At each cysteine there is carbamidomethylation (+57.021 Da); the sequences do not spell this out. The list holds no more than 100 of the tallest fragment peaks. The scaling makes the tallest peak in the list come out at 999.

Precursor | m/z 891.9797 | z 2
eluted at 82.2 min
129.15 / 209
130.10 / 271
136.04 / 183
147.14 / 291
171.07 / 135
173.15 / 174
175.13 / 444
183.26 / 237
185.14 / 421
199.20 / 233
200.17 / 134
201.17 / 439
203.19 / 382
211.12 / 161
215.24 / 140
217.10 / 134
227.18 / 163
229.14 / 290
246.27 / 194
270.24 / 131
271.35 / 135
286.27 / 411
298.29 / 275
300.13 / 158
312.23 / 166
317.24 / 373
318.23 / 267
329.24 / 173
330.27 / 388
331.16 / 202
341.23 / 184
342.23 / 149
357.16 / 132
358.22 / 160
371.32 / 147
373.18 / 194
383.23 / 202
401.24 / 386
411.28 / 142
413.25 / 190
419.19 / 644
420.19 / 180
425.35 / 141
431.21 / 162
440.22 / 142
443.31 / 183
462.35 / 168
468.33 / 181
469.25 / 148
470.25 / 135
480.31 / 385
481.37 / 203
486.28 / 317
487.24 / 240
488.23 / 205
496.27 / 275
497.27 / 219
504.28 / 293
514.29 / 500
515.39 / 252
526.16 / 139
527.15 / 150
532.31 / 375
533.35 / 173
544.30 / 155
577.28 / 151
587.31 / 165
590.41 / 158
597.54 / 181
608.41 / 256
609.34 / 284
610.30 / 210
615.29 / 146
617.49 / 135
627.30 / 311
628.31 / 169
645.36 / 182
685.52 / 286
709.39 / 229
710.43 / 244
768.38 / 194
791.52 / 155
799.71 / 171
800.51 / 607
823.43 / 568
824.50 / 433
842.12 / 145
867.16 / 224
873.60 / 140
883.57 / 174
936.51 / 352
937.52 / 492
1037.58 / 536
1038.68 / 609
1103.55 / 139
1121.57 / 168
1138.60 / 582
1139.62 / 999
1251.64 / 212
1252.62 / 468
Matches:
  TTTDLLTTLNTQYGLK (0.99)
Molecular formula: C78H131N19O28 | Calculated monoisotopic mass: 1781.9411 Da | Matched intensity: 35% | Backbone bonds with an ion: 12 of 15 | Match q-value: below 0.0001 | Protein: Virion structural protein (SPN3US_0141, G5DEN4) | Residues: 90-105 | Order not shown by the fragments: T3-D4, G14-L15
Peak assignments: [(147.14, "y1"), (317.24, "y3"), (480.31, "y4"), (608.41, "y5"), (709.39, "y6"), (823.43, "y7"), (936.51, "y8"), (1037.58, "y9"), (1138.60, "y10"), (1251.64, "y11"), (203.19, "b2"), (419.19, "b4"), (532.31, "b5"), (645.36, "b6"), (129.15, "y1-18"), (130.10, "y1-17"), (1121.57, "y10-17"), (185.14, "b2-18"), (401.24, "b4-18"), (514.29, "b5-18"), (627.30, "b6-18"), (175.13, "a2"), (504.28, "a5"), (136.04, "Imm-Y"), (420.19, "b4 isotope"), (533.35, "b5 isotope"), (628.31, "b6-18 isotope")]

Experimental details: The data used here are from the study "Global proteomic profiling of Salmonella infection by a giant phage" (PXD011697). The sample material stems from Salmonella phage SPN3US. Experimental condition: material: cells; medium: M9CA medium with glucose. Peptides were generated by digestion with trypsin. Source instrument: Orbitrap Fusion Lumos. Fragment tolerance: 0.5 m/z.